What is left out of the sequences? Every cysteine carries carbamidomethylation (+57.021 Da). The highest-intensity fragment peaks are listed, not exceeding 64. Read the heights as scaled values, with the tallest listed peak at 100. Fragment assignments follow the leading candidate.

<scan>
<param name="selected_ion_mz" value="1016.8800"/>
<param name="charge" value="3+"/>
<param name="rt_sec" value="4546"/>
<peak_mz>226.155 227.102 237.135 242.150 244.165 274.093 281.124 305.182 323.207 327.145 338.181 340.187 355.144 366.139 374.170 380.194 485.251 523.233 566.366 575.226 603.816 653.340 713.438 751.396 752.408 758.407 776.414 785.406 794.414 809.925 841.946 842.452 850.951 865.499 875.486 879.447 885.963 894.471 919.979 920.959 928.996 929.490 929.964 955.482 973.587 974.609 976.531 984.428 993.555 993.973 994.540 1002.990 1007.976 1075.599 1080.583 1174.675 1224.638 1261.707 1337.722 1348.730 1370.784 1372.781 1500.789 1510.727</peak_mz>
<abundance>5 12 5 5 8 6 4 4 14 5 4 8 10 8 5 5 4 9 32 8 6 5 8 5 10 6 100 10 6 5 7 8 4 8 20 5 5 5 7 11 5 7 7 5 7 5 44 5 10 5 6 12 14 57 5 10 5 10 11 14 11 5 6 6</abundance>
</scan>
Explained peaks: y3 +GTK 305.182, y7^2 340.187, y8 +P 776.414, y9 +V 875.486, y10 +T 976.531, y11 +V 1075.599, y12 +V 1174.675, y13 +S 1261.707, y14 +S 1348.730, b2 +VH 237.135, b3 +T 338.181, b4 +F 485.251, b6 +PA 653.340, b7 +V 752.408, b8 +L 865.499, b9 +Q 993.555, b10 +S 1080.583, b12 +SG 1224.638, b13 +L 1337.722, b14 +Y 1500.789, b15^2 +S 794.414, b16^2 +L 850.951, b17^2 +S 894.471, y8-H2O 758.407, y8-NH3^2 380.194, b12-H2O^2 603.816, b15-H2O^2 785.406, b16-H2O^2 841.946, b17-NH3^2 885.963, LQ internal 242.150, b16-H2O^2 M+1 842.452
Best candidate: VHTFPAVLQSSGLYSLSSVVTVPSSSLGTK
Certainty: 0.99
Mods: none | Molecular formula: C137H222N34O44 | Intensity explained: 61% | Bond coverage: 21 of 29 | Taxon: Homo sapiens | Measured neutral mass: 3047.618 Da

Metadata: Species of origin: Homo sapiens. Sample details: material: serum antibodies; clinical group: pemphigus; extract: desmoglein affinity-purified (bound) fraction; method: LC-MS/MS, Q Exactive Plus. Fragmentation = HCD.